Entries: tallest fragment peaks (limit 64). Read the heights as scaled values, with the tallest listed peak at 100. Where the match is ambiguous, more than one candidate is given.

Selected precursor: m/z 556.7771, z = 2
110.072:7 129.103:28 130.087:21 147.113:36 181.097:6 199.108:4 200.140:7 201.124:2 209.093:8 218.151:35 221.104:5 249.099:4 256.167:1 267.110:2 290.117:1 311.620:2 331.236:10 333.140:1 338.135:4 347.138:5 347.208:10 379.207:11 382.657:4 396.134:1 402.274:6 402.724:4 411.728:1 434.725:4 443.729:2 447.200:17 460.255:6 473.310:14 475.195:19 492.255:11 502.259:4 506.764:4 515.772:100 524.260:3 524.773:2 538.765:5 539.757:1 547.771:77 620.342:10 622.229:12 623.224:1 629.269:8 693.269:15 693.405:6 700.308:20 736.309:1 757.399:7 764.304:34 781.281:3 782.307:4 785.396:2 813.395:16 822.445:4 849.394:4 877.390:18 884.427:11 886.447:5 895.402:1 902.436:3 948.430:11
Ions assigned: 147.113 [y1 +K], 218.151 [y2 +A], 331.236 [y3 +L], 402.274 [y4 +A], 473.310 [y5 +A], 620.342 [y6 +M(ox)], 757.399 [y7 +H], 379.207 [y7 2+], 886.447 [y8 +E], 443.729 [y8 2+], 492.255 [y9 2+ +P], 895.402 [b8], 129.103 [y1-H2O], 130.087 [y1-NH3], 200.140 [y2-H2O], 201.124 [y2-NH3], 693.405 [y7-CH4SO], 347.208 [y7-CH4SO 2+], 822.445 [y8-CH4SO], 411.728 [y8-CH4SO 2+], 434.725 [y8-H2O 2+], 460.255 [y9-CH4SO 2+], 209.093 [b2-H2O], 338.135 [b3-H2O], 475.195 [b4-H2O], 622.229 [b5-H2O], 311.620 [b5-H2O 2+], 693.269 [b6-H2O], 347.138 [b6-H2O 2+], 764.304 [b7-H2O], 382.657 [b7-H2O 2+], 877.390 [b8-H2O], 902.436 [b9-CH4SO], 948.430 [b9-H2O], 199.108 [a2], 547.771 [parent-H2O 2+], 249.099 [EH-H2O internal], 256.167 [AAL internal], 267.110 [EH internal], 290.117 [M(ox)AA internal], 110.072 [imm. H]
What it could be:
1. EPEHM(ox)AALAK 0.99
Molecular formula: C47H77N13O16S | Calculated monoisotopic mass: 1111.5332 Da | Precursor mass error: +5.8 ppm | From protein: C-Jun-amino-terminal kinase-interacting protein 1 (MAPK8IP1, Q9UQF2) | Organism: Homo sapiens | Precursor neutral mass: 1111.540 Da

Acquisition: Biological source: Homo sapiens. Protease for the digest: trypsin. Ion dissociation was performed by HCD.